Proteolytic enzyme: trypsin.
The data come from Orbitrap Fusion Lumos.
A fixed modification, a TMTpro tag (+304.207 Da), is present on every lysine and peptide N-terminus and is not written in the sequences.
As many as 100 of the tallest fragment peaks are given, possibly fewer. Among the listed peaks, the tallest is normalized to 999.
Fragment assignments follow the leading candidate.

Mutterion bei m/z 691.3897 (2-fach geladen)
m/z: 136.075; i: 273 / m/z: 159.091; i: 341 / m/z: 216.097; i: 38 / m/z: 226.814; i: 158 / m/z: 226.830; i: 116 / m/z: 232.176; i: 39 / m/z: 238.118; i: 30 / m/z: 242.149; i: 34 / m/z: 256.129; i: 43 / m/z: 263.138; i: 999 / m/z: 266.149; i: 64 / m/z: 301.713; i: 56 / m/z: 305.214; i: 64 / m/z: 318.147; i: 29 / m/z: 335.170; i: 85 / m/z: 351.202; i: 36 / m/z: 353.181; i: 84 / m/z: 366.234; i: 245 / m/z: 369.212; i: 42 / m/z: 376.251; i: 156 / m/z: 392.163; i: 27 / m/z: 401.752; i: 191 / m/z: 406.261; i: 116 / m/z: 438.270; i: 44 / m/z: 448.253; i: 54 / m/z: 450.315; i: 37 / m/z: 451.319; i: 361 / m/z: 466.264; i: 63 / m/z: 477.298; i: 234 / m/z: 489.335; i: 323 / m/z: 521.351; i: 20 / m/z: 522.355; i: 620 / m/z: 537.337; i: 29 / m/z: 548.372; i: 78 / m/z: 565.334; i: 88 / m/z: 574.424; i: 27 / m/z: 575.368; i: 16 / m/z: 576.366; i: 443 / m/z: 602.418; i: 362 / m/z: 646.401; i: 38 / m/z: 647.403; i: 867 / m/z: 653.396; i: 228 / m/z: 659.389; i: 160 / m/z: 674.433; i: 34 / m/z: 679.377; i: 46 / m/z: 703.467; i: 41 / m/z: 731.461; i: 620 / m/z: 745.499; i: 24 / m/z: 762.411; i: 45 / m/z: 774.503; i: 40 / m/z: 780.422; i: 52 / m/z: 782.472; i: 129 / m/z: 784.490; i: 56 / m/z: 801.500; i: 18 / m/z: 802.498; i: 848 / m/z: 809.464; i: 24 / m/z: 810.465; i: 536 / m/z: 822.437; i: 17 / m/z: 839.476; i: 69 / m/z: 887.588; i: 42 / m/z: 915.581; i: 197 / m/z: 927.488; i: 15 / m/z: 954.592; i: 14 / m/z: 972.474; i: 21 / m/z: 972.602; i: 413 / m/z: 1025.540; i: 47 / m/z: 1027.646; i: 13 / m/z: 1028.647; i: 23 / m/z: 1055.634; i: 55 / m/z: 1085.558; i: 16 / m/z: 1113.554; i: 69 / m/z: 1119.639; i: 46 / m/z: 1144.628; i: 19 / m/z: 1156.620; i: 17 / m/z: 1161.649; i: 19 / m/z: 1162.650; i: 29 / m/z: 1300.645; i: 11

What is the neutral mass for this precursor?
Evaluating 2 × (m/z − 1.00728) gives 1380.765 Da.

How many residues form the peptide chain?
It contains 10 residues.

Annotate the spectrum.
ALG internal = 242.15 | y2 = 263.14 | tag ion = 305.21 | LGM(ox) internal = 318.15 | b1 = 376.25 | y3-H2O = 392.16 | b2 = 489.34 | a3 = 574.42 | b3 = 602.42 | parent-CH4SO++ = 659.39 | a4 = 703.47 | b4 = 731.46 | a5 = 774.50 | b5-H2O = 784.49 | b5 = 802.50 | a6 = 887.59 | b6 = 915.58 | b7-H2O = 954.59 | b7 = 972.60 | b8-CH4SO = 1055.63 | b8 = 1119.64

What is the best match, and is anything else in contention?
{"ALLEALGM(ox)PF": "99%"}